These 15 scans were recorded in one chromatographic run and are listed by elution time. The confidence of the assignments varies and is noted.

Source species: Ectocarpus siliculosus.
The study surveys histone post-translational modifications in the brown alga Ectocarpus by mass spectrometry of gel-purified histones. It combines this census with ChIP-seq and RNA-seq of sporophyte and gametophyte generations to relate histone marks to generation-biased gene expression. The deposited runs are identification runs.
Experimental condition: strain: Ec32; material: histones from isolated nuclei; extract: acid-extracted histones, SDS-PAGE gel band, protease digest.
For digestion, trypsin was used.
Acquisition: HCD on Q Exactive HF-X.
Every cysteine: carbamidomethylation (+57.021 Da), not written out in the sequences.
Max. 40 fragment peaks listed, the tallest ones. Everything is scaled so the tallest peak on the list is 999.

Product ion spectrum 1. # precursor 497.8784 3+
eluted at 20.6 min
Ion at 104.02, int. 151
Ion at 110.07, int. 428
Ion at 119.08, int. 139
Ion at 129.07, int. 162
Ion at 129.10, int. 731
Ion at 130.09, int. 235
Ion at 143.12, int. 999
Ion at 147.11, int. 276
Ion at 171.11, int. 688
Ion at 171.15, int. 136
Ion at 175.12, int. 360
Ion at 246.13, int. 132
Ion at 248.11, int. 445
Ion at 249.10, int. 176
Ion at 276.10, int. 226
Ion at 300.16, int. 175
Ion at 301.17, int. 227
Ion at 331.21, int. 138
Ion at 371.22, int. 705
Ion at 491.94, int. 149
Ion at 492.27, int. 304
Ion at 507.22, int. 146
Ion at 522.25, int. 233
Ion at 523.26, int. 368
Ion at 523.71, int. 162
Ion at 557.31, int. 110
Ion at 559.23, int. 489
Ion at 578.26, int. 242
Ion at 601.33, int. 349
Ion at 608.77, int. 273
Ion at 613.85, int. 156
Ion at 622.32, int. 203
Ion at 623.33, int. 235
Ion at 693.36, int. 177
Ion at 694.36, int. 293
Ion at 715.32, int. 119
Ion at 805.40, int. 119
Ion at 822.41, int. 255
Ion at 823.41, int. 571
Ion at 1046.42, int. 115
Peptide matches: no confident match

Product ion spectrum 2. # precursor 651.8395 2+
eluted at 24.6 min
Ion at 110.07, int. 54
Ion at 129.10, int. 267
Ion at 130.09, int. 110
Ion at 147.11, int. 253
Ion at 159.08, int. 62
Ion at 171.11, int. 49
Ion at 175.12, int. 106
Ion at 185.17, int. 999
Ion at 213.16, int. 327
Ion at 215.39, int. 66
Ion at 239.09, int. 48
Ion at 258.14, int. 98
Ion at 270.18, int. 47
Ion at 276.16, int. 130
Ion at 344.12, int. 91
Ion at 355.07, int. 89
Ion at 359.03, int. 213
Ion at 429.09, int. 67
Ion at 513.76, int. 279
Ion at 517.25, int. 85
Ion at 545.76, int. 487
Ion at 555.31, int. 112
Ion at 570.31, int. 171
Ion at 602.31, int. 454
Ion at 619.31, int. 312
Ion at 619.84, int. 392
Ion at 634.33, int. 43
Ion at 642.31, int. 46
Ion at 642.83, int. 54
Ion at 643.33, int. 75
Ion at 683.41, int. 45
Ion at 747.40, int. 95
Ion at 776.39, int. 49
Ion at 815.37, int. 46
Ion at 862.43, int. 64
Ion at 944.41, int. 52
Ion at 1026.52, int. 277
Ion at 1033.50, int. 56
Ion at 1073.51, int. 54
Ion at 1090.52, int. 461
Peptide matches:
  VLGGNDKPM(ox)VEK [near certain, 99%]
Formula: C55H95N15O19S
Intensity explained: 85%
Backbone bonds with an ion: 8 of 11
Ion assignments: 129.10 -> y1-18, 130.09 -> y1-17, 147.11 -> y1, 171.11 -> internal-LG, 185.17 -> a2, 213.16 -> b2, 258.14 -> y2-18, 270.18 -> b3, 276.16 -> y2, 344.12 -> internal-GGND, 513.76 -> y10-64^2, 517.25 -> y9^2, 545.76 -> y10^2, 555.31 -> y5-64, 570.31 -> y11-64^2, 602.31 -> y11^2, 619.31 -> y5, 619.84 -> parent-64^2, 642.83 -> parent-18^2, 643.33 -> parent-17^2, 683.41 -> y6-64, 747.40 -> y6, 862.43 -> y7, 1026.52 -> y10-64, 1033.50 -> y9, 1090.52 -> y10

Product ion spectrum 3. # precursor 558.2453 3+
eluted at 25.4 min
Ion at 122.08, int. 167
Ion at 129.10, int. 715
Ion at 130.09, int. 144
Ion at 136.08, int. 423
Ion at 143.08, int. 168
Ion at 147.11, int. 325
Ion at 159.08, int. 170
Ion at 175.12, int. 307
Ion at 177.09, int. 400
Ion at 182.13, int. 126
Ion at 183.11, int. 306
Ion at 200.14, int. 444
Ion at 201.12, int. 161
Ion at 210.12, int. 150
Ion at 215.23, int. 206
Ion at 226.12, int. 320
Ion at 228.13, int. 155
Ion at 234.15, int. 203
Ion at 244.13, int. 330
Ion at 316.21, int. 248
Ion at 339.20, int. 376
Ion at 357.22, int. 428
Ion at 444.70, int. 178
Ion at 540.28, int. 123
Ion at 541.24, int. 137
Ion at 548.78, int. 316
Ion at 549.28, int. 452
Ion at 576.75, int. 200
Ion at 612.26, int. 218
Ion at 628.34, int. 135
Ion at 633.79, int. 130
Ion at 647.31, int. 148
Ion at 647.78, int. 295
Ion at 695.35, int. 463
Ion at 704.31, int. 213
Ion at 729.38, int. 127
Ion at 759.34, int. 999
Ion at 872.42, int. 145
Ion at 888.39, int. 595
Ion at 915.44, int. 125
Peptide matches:
  AAAEKQHDDDAAAAMSA [very likely, 90%]
Formula: C66H105N21O28S
Intensity explained: 14%
Backbone bonds with an ion: 6 of 16
Ion assignments: 143.08 -> b2, 159.08 -> y2-18, 177.09 -> y2, 541.24 -> b10^2, 576.75 -> b11^2, 612.26 -> b12^2, 647.78 -> b13^2

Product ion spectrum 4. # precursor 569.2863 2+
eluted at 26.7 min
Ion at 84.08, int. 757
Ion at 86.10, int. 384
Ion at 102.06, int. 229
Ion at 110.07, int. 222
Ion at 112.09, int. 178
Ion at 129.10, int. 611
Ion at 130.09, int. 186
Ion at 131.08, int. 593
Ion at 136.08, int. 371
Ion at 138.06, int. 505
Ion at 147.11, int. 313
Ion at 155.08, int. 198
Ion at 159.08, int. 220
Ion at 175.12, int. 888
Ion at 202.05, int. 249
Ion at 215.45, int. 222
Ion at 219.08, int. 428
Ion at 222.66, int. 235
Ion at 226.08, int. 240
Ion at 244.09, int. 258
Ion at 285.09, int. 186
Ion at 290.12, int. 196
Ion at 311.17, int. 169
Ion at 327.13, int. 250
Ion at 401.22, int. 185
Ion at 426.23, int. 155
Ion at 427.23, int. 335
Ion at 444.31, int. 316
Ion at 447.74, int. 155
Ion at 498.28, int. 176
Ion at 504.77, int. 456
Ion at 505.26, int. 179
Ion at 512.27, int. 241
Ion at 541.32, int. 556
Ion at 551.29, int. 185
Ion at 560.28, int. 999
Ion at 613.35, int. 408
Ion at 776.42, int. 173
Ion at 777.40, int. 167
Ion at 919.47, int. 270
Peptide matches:
  ENTYADLRR [near certain, 99%]
Formula: C47H76N16O17
Intensity explained: 44%
Backbone bonds with an ion: 4 of 8
Ion assignments: 86.10 -> imm(L/I), 102.06 -> a1, 112.09 -> imm(R-17), 136.08 -> imm(Y), 175.12 -> y1, 226.08 -> b2-18, 244.09 -> b2, 327.13 -> b3-18, 444.31 -> y3, 447.74 -> y7^2, 504.77 -> y8^2, 541.32 -> y4-18, 560.28 -> parent-18^2, 613.35 -> y5-17

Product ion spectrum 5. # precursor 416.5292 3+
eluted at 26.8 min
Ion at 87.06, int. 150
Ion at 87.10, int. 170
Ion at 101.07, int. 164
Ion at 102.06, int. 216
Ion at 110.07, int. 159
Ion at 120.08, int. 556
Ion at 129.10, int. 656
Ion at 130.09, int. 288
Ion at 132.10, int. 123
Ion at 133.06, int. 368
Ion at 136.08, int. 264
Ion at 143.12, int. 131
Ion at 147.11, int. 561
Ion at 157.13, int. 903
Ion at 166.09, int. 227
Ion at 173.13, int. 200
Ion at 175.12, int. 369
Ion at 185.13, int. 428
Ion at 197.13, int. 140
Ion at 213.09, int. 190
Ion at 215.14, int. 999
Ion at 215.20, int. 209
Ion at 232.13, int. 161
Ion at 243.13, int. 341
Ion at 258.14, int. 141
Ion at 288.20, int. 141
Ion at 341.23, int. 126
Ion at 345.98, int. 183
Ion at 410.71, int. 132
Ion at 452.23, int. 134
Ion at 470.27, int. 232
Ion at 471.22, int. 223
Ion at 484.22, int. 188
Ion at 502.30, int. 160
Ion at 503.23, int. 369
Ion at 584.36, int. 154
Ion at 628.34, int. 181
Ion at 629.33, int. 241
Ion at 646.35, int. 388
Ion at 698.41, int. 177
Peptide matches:
  LEPDM(ox)HSFQK [toss-up, 60%]
Ion assignments: 101.07 -> imm(Q), 102.06 -> imm(E), 110.07 -> imm(H), 120.08 -> imm(F), 129.10 -> y1-18, 130.09 -> y1-17, 147.11 -> y1, 215.14 -> a2, 243.13 -> b2, 258.14 -> y2-17, 471.22 -> y8-64^2, 503.23 -> y8^2

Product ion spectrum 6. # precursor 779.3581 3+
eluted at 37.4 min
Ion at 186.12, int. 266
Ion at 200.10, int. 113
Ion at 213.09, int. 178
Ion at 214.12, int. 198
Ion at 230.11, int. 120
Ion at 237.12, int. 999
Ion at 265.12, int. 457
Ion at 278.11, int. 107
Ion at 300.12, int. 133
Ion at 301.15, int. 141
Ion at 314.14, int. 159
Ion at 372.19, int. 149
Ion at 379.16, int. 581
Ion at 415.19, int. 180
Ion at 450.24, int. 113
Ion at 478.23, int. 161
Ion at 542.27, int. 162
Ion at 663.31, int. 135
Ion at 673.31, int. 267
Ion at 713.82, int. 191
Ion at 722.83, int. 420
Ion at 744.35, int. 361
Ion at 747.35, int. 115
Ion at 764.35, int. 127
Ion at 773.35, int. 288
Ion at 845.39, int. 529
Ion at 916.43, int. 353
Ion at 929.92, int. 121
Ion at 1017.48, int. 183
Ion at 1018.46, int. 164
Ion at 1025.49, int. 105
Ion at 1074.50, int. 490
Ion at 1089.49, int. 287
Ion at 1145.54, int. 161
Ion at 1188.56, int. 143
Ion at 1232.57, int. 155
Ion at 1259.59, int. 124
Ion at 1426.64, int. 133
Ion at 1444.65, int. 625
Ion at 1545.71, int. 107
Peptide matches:
  TYNVNAQTPDSAGTATAMNSGHK [near certain, 99%]
Formula: C95H150N30O37S
Intensity explained: 89%
Backbone bonds with an ion: 15 of 22
Ion assignments: 186.12 -> internal-NV-28, 200.10 -> internal-AQ, 213.09 -> internal-PD, 214.12 -> internal-NV, 230.11 -> internal-QT, 237.12 -> a2, 265.12 -> b2, 278.11 -> internal-YN, 300.12 -> internal-PDS, 301.15 -> internal-AQT, 314.14 -> internal-NAQ, 379.16 -> b3, 415.19 -> internal-NAQT, 450.24 -> a4, 478.23 -> b4, 542.27 -> y5, 663.31 -> b6, 673.31 -> y6, 713.82 -> y15-18^2, 722.83 -> y15^2, 744.35 -> y7, 764.35 -> y16-18^2, 773.35 -> y16^2, 845.39 -> y8, 916.43 -> y9, 929.92 -> y19^2, 1017.48 -> y10, 1074.50 -> y11, 1145.54 -> y12, 1232.57 -> y13, 1426.64 -> y15-18, 1444.65 -> y15, 1545.71 -> y16

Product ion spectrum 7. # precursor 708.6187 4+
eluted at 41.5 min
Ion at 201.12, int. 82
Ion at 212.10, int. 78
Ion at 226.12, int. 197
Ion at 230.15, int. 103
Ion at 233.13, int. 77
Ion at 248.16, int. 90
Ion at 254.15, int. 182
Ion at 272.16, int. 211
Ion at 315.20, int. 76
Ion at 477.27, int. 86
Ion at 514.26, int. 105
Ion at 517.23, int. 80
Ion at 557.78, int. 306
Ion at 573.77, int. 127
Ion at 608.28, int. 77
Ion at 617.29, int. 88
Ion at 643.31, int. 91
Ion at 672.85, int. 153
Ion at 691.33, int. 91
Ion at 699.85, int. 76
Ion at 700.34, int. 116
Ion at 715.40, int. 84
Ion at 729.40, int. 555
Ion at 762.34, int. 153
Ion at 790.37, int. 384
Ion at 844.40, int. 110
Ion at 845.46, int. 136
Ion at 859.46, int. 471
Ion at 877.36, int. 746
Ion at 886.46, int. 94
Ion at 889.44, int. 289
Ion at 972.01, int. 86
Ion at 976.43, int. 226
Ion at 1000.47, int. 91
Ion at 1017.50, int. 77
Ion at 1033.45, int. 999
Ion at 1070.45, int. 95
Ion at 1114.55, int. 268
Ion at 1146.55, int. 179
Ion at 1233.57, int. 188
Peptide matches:
  ATGITKPSTVHHNLPYPQVFEHETK [very likely, 90%]
Formula: C128H195N35O38
Intensity explained: 44%
Backbone bonds with an ion: 9 of 24
Ion assignments: 201.12 -> internal-TV, 212.10 -> b3-18, 226.12 -> internal-PQ, 230.15 -> y2-18, 248.16 -> y2, 514.26 -> y4, 557.78 -> y9^2, 643.31 -> y5, 672.85 -> b13^2, 729.40 -> b14^2, 790.37 -> y6, 859.46 -> b16^2, 889.44 -> y7, 972.01 -> b18^2, 1000.47 -> y8-17, 1017.50 -> y8, 1114.55 -> y9
Likely also present: LASIGVDNTEENR/2 at m/z 709.35, with 272.16 -> b3, 762.34 -> y6, 877.36 -> y7, 976.43 -> y8, 1033.45 -> y9, 1233.57 -> y11

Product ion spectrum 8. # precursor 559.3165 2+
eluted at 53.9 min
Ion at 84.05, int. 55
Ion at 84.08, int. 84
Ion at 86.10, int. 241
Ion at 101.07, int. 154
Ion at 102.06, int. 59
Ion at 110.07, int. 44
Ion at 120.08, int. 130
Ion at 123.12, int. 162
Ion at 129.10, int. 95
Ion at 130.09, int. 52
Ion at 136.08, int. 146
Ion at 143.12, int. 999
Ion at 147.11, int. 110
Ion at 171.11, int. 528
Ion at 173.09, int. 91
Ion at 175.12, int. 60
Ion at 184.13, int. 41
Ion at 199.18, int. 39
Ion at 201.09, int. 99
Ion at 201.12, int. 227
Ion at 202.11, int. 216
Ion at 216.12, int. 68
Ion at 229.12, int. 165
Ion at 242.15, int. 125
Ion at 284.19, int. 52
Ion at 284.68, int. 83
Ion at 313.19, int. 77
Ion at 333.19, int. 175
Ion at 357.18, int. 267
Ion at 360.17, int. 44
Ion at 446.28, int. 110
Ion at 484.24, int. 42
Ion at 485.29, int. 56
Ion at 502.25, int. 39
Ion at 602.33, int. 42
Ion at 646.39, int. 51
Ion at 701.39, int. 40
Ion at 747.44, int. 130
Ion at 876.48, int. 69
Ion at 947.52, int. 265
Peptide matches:
  AVAETTVLWK [very likely, 95%]
Formula: C52H84N12O15
Intensity explained: 64%
Backbone bonds with an ion: 7 of 9
Ion assignments: 84.05 -> imm(E-18), 84.08 -> imm(K-17), 86.10 -> imm(L/I), 102.06 -> imm(E), 129.10 -> y1-18, 130.09 -> y1-17, 143.12 -> a2, 147.11 -> y1, 171.11 -> b2, 173.09 -> internal-AE-28, 201.09 -> internal-AE, 201.12 -> internal-TV, 242.15 -> b3, 333.19 -> y2, 446.28 -> y3, 646.39 -> y5, 747.44 -> y6, 876.48 -> y7, 947.52 -> y8

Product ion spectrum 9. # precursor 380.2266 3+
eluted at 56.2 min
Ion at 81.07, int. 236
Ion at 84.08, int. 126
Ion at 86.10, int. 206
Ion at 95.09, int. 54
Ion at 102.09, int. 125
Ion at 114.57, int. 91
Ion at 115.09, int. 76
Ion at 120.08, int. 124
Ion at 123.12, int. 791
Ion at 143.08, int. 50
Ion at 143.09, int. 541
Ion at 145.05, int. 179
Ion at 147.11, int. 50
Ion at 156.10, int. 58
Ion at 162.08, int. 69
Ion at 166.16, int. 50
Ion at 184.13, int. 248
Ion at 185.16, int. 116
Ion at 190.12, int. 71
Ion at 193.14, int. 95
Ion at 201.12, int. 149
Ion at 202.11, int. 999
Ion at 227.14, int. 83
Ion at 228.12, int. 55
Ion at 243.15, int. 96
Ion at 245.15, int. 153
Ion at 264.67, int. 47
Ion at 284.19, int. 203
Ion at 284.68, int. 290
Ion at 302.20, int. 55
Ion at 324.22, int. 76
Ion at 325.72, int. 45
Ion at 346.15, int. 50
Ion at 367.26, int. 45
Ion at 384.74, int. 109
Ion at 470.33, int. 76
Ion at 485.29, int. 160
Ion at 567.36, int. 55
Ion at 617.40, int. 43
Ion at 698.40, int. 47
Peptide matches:
  LVDLMLHVAK [very likely, 90%]
Formula: C52H91N13O13S
Intensity explained: 15%
Backbone bonds with an ion: 3 of 9
Ion assignments: 84.08 -> imm(K-17), 86.10 -> imm(L/I), 147.11 -> y1, 185.16 -> a2, 201.12 -> y2-17, 284.19 -> y5^2, 567.36 -> y5, 698.40 -> y6

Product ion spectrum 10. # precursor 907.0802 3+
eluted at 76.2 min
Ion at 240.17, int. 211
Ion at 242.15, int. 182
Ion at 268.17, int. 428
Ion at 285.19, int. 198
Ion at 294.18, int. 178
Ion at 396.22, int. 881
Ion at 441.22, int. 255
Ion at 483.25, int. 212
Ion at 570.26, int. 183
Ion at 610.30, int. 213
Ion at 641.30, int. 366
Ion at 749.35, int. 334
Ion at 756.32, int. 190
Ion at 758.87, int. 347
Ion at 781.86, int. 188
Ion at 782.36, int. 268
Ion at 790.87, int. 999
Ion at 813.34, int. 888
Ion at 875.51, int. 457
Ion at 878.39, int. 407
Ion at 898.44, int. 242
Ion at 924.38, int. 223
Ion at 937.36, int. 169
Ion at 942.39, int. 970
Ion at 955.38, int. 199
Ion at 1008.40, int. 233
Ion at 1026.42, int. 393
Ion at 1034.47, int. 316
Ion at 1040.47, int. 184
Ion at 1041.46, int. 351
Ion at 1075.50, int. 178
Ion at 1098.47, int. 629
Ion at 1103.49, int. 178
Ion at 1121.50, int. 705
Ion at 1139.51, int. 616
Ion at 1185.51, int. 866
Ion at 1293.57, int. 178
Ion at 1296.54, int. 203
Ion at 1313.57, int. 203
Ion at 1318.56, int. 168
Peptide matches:
  GGSTGYDM(ox)AVALPGLQSGVEGDAEM(ox)FK [near certain, 99%]
Formula: C115H179N29O43S2
Intensity explained: 87%
Backbone bonds with an ion: 15 of 26
Ion assignments: 242.15 -> internal-LQ, 268.17 -> internal-LPG, 294.18 -> y2, 396.22 -> internal-PGLQ, 441.22 -> y3, 483.25 -> internal-PGLQS, 570.26 -> y4, 641.30 -> y5, 749.35 -> y7-64, 756.32 -> y6, 758.87 -> y15-64^2, 781.86 -> y15-18^2, 782.36 -> y15-17^2, 790.87 -> y15^2, 813.34 -> y7, 878.39 -> y8-64, 924.38 -> y8-18, 937.36 -> b10-18, 942.39 -> y8, 955.38 -> b10, 1008.40 -> b11-18, 1026.42 -> b11, 1034.47 -> y10-64, 1041.46 -> y9, 1075.50 -> b12-64, 1098.47 -> y10, 1121.50 -> b12-18, 1139.51 -> b12, 1185.51 -> y11, 1293.57 -> b14, 1296.54 -> y12-17, 1313.57 -> y12

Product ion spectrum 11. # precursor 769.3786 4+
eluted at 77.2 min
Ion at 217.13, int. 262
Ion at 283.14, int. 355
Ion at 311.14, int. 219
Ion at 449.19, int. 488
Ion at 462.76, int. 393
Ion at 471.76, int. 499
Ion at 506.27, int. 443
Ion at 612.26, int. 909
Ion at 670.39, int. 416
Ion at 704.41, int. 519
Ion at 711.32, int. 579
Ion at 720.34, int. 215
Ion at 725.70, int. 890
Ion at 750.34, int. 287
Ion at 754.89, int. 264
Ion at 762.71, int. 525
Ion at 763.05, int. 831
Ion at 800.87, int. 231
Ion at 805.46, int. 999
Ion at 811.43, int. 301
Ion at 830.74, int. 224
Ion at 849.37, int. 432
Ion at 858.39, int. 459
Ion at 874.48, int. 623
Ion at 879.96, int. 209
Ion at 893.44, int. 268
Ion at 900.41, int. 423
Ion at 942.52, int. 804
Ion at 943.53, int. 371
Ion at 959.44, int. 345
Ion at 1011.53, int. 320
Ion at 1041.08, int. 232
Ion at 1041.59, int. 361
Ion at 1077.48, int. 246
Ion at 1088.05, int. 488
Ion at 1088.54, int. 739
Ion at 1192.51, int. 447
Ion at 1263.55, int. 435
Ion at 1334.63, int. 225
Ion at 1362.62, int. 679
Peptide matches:
  PGPFSVAEDPGDFHIFNVHHGFPEGLVR [very likely, 90%]
Formula: C143H200N38O39
Intensity explained: 26%
Backbone bonds with an ion: 8 of 27
Ion assignments: 506.27 -> y9^2, 670.39 -> y6, 725.70 -> y19^3, 754.89 -> y13^2, 811.43 -> y14^2, 830.74 -> y22^3, 874.48 -> y8, 879.96 -> y15^2, 900.41 -> b9, 1011.53 -> y9, 1088.05 -> y19^2
Likely also present: RFSEEAELDDAVHTALLTMR/3 at m/z 768.71, with 704.41 -> y6, 805.46 -> y7, 849.37 -> b7, 942.52 -> y8, 1041.59 -> y9, 1192.51 -> b10, 1263.55 -> b11, 1362.62 -> b12

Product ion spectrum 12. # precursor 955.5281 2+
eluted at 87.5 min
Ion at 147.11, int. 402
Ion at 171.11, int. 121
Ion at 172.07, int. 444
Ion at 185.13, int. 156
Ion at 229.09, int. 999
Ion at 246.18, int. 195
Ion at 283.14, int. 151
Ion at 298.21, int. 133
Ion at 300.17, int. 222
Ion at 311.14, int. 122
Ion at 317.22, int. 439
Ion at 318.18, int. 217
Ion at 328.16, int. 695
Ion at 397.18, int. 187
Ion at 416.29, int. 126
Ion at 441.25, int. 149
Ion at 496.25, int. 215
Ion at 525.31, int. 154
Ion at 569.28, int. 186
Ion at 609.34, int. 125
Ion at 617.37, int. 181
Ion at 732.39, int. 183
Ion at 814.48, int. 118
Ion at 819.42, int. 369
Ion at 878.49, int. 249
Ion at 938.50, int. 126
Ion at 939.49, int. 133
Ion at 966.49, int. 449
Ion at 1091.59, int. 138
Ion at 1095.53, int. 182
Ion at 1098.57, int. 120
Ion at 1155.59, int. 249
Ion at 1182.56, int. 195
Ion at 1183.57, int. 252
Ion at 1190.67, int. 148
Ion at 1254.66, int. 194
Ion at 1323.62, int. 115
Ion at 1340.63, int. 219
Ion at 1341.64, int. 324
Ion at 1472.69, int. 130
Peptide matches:
  LAIASSIVGGYPLVFM(ox)GAK [very likely, 90%]
Formula: C89H144N20O24S
Intensity explained: 24%
Backbone bonds with an ion: 8 of 18
Ion assignments: 147.11 -> y1, 185.13 -> b2, 298.21 -> b3, 525.31 -> b6-18, 569.28 -> y5, 814.48 -> y8-64, 878.49 -> y8, 1091.59 -> y11-64, 1098.57 -> y10, 1155.59 -> y11, 1190.67 -> y12-64, 1254.66 -> y12

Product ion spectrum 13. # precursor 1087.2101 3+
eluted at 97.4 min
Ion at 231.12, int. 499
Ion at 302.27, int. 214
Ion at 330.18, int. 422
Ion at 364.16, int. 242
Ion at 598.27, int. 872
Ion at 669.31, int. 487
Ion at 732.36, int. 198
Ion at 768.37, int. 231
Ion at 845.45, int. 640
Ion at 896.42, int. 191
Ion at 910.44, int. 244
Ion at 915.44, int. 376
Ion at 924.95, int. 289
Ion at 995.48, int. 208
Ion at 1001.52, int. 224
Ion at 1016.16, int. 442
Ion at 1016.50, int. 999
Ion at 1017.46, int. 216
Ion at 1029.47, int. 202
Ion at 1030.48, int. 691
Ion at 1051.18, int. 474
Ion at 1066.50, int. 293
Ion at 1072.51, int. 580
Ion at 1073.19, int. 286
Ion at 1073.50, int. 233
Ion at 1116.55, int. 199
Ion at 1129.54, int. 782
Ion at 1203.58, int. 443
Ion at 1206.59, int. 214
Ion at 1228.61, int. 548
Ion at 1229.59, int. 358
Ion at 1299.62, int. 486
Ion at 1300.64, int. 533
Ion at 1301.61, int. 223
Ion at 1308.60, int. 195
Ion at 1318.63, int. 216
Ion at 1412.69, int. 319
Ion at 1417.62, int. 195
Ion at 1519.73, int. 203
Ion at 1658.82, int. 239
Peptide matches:
  MVVINSPNDFKDVTSEALAVVDFVAPHCGK [very likely, 90%]
Formula: C144H227N37O45S2
Intensity explained: 46%
Backbone bonds with an ion: 10 of 29
Ion assignments: 231.12 -> b2, 330.18 -> b3, 364.16 -> y3, 598.27 -> y5, 669.31 -> y6, 768.37 -> y7, 915.44 -> y8, 1016.50 -> b19^2, 1030.48 -> y9, 1129.54 -> y10, 1228.61 -> y11, 1299.62 -> y24-18^2, 1519.73 -> b28-18^2

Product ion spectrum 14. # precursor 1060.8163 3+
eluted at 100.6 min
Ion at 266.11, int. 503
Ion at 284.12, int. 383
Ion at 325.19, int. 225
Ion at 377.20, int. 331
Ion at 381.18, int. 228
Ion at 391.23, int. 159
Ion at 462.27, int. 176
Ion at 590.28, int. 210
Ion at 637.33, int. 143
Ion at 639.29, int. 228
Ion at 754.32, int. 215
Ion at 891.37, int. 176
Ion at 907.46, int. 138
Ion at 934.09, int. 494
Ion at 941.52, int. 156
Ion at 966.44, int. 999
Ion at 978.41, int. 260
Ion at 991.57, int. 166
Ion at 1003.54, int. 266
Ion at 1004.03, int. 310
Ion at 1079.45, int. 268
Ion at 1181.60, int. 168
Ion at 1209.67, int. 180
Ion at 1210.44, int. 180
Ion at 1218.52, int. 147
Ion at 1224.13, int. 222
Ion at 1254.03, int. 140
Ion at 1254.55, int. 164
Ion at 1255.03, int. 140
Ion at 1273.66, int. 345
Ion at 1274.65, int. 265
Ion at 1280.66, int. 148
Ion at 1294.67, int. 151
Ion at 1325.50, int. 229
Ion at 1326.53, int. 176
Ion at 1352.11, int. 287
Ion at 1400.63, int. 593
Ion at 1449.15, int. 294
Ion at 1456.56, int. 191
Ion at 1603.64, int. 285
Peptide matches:
  DPAPPPVAYLQNSGGIFMDMTSHDFDMAR [near certain, 99%]
Formula: C139H206N36O44S3
Intensity explained: 55%
Backbone bonds with an ion: 13 of 28
Ion assignments: 266.11 -> b3-18, 284.12 -> b3, 377.20 -> y3, 381.18 -> b4, 391.23 -> internal-PPPV, 639.29 -> y5, 754.32 -> y6, 891.37 -> y7, 966.44 -> y26^3, 978.41 -> y8, 1079.45 -> y9, 1218.52 -> y21^2, 1254.03 -> y22^2, 1352.11 -> y24^2, 1400.63 -> y25^2, 1449.15 -> y26^2, 1456.56 -> y12, 1603.64 -> y13

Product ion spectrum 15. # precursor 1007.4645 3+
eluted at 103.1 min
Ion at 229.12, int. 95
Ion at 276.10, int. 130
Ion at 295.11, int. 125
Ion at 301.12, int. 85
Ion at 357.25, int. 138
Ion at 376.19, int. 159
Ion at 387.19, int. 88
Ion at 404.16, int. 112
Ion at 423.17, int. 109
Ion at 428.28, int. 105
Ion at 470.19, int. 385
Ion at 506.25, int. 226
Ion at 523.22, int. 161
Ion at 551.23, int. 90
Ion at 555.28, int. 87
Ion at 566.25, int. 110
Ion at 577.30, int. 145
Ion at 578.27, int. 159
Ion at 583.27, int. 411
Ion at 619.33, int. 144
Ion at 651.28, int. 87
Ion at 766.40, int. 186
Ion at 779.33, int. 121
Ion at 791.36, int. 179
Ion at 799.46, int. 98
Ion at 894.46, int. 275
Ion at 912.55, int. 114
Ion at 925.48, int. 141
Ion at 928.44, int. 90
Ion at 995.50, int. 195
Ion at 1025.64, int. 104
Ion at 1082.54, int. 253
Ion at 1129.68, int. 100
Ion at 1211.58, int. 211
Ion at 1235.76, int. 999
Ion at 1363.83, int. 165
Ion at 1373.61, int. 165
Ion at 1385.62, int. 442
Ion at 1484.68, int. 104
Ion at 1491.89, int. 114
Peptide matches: unknown
Some peaks fit a peptide that may have been co-isolated: DIFM(ox)QQPILLELEAPIK/2 at m/z 1007.55, with 229.12 -> b2, 357.25 -> y3, 376.19 -> b3, 428.28 -> y4, 523.22 -> b4, 651.28 -> b5, 779.33 -> b6, 799.46 -> y7, 1235.76 -> y11, 1363.83 -> y12